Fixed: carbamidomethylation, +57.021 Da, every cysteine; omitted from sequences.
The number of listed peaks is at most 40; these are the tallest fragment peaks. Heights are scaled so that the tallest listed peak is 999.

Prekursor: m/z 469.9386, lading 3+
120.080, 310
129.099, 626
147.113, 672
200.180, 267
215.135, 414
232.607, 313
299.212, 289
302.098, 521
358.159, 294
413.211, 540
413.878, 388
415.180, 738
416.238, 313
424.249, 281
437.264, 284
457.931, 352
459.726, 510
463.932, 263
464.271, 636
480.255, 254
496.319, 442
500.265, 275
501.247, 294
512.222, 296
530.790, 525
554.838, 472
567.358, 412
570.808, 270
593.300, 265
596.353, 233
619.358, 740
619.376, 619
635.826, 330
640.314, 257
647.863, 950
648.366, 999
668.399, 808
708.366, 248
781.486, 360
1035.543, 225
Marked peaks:
- y(1), 147.113
- y(4), 496.319
- y(5), 567.358
- y(6), 668.399
- y(7), 781.486
- y(10) 2+, 554.838
- y(11) 2+, 619.358
- y(12) 2+, 647.863
- b(4), 415.180
- prec-H2O 3+, 463.932
- prec-NH3 3+, 464.271
- internal-GED, 302.098
- internal-EDI, 358.159
- y(12) 2+ isotope, 648.366
Proposed peptide: LGEDIVITAHVLK, probability 90%
Mods: none | Monoisotopic mass: 1406.8133 Da | Precursor error: -13.7 ppm | Matched intensity: 48% | Cleavages seen: 9 of 12 | Taxon: Homo sapiens | Measured neutral mass: 1406.794 Da | Order not shown by the fragments: I5-V6, H10-L12

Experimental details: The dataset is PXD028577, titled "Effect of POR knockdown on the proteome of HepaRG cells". The analysed material came from Homo sapiens. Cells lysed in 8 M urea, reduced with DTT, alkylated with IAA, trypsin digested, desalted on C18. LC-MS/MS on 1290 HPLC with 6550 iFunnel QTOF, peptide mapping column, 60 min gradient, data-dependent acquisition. The sample: strain: HepaRG; material: differentiated HepaRG cells; genotype: vector control. The enzyme used for digestion was trypsin. Analysis was carried out on 6550 iFunnel Q-TOF LC/MS.